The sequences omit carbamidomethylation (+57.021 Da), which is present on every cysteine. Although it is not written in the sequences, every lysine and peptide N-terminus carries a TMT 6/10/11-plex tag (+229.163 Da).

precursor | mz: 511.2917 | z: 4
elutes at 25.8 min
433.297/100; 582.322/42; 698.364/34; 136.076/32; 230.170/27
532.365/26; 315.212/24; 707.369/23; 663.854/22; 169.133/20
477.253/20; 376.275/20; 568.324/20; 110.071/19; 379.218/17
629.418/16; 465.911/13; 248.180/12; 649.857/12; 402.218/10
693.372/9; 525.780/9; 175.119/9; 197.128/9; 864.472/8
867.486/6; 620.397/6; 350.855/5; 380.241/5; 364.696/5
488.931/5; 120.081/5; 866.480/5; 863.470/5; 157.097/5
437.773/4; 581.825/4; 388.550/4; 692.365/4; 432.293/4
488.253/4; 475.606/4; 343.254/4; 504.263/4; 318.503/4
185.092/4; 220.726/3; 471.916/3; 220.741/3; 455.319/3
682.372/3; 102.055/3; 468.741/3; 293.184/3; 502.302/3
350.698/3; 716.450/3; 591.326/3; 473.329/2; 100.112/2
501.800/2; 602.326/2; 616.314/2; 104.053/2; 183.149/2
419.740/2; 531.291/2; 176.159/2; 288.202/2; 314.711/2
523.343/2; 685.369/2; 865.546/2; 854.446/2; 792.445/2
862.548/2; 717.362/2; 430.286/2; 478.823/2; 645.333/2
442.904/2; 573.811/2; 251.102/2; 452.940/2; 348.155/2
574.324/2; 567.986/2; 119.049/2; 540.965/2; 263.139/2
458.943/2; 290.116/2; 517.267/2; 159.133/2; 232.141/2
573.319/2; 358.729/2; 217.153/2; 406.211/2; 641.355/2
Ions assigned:
| m/z | ion |
|---|---|
| 376.275 | y1 |
| 433.297 | y2 |
| 217.153 | y2^2+ |
| 532.365 | y3 |
| 629.418 | y4 |
| 315.212 | y4^2+ |
| 716.450 | y5 |
| 358.729 | y5^2+ |
| 343.254 | b1 |
| 430.286 | b2 |
| 682.372 | b4 |
| 419.740 | b5^2+ |
| 477.253 | b6^2+ |
| 318.503 | b6^3+ |
| 525.780 | b7^2+ |
| 350.855 | b7^3+ |
| 582.322 | b8^2+ |
| 388.550 | b8^3+ |
| 663.854 | b9^2+ |
| 442.904 | b9^3+ |
| 707.369 | b10^2+ |
| 471.916 | b10^3+ |
| 504.263 | b11^3+ |
| 468.741 | b6-17^2+ |
| 517.267 | b7-17^2+ |
| 573.319 | b8-18^2+ |
| 573.811 | b8-17^2+ |
| 698.364 | b10-18^2+ |
| 157.097 | VG internal |
| 169.133 | PV-28 internal |
| 185.092 | SP internal |
| 197.128 | PV internal |
| 251.102 | YS internal |
| 348.155 | YSP internal |
| 110.071 | immonium H |
| 136.076 | immonium Y |
| 230.170 | tag ion |
Proposed sequence: LSHDRDPIYSPVGK, probability 99%
Modifications: only the fixed ones
Explained intensity: 66%
Cleavages seen: 12 of 13
Source protein: (Fe-S)-binding protein (DQK91_09065, A0A6P1ZGE9)
Taxon: Oceanidesulfovibrio marinus

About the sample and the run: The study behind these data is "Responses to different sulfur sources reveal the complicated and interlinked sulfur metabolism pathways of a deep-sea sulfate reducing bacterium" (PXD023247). Material from Oceanidesulfovibrio marinus was analysed. Sample details: run type: fraction series; strain: CS1; material: cells. Cleaved with trypsin. Acquired on Q Exactive Plus with HCD.